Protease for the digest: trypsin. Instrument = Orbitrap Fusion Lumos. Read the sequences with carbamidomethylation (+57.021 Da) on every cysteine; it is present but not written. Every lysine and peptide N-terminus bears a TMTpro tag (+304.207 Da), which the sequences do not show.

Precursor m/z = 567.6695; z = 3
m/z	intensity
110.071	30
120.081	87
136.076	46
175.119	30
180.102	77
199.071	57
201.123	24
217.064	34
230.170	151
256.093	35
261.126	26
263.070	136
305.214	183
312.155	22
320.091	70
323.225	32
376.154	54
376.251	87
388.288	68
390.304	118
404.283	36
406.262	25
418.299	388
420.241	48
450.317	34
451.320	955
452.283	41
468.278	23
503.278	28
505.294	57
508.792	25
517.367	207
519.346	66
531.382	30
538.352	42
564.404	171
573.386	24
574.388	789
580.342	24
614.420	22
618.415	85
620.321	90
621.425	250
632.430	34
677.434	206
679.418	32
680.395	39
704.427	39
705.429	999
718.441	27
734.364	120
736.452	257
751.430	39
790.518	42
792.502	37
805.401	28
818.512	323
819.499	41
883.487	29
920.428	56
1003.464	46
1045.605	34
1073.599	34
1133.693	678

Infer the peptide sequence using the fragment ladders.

The 3+ precursor ion, m/z 567.6695, has neutral mass 1699.987 Da.

Reading from the C-terminal end, the y series starts at water plus a proton (19.018):
y1 451.320: +432.302 = K(+304.21)
y2 564.404: +113.084 = L/I
y3 621.425: +57.021 = G
y4 736.452: +115.027 = D
y5 883.487: +147.035 = M(+15.99)
MH+ exceeds the last y ion by 817.51, corresponding to unidentified residues

The b ladder begins at 1.007 (a proton) and is read from the N-terminus:
b1 418.299: +417.292 = L/I with the terminal +304.21
b2 517.367: +99.068 = V
b3 574.388: +57.021 = G
b4 705.429: +131.041 = M
b5 818.512: +113.083 = L/I

Matched peptide: LVGMLM[Oxidation]DGLK. Calculated mass: 1699.986 Da. The masses do not tell L from I, so that choice is not read from the ladders.

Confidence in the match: confident
Explained peaks:
261.13,int(LM[Oxidation])
263.07,int(M[Oxidation]D)
305.21,whole tag
320.09,int(M[Oxidation]DG)
376.15,int(LM[Oxidation]D)
390.30,a1
418.30,b1
451.32,y1
517.37,b2
564.40,y2
574.39,b3
621.43,y3
677.43,a4
705.43,b4
718.44,y4-H2O
736.45,y4
790.52,a5
818.51,b5
883.49,y5
1073.60,b8-CH4SO